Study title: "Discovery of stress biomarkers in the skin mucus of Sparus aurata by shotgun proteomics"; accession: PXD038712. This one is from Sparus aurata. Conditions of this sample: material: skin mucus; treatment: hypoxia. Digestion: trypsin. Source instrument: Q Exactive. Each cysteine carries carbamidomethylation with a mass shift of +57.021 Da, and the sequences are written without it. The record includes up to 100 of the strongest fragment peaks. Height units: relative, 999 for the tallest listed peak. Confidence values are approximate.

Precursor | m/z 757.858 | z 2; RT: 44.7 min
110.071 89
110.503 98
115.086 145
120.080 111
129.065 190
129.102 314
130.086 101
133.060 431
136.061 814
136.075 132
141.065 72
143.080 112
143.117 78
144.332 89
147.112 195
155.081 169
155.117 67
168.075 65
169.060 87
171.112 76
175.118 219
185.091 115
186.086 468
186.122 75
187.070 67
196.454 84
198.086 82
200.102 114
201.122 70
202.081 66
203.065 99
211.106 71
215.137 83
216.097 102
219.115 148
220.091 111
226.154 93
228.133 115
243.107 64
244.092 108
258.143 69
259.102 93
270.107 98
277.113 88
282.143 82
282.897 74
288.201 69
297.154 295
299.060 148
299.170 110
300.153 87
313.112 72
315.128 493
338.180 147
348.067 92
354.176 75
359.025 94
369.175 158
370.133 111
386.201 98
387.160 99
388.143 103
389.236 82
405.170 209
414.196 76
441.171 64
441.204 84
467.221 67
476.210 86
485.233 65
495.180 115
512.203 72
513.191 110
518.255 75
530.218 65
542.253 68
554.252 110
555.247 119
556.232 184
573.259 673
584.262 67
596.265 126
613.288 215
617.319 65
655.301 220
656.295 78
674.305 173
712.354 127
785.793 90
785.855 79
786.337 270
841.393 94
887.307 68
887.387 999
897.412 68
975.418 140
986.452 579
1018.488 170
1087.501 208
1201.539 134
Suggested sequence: NAEVQAVETPAQGSN, almost certain
Formula: C61H99N19O26
Monoisotopic mass: 1513.7009 Da
Source protein: DNA fragmentation factor, alpha polypeptide (DFFA, A0A671V0B4)
Protein positions: 308-322
Protein's organism: Sparus aurata
Residues the ladder does not order: N1-A2
Peak assignments:
133.06  y1
168.08  b2-H2O
169.06  b2-NH3
186.09  b2
202.08  y2-H2O
203.07  y2-NH3
220.09  y2
259.10  y3-H2O
277.11  y3
282.14  internal AEV-H2O
297.15  internal PAQ
299.17  internal VQA
300.15  internal AEV
315.13  b3
354.18  internal PAQG
386.20  a4
387.16  y4-H2O
388.14  y4-NH3
405.17  y4
414.20  b4
441.20  internal PAQGS
476.21  y5
542.25  b5
555.25  y6-H2O
556.23  y6-NH3
573.26  y6
596.27  b6-NH3
613.29  b6
656.30  y7-H2O
674.31  y7
712.35  b7
841.39  b8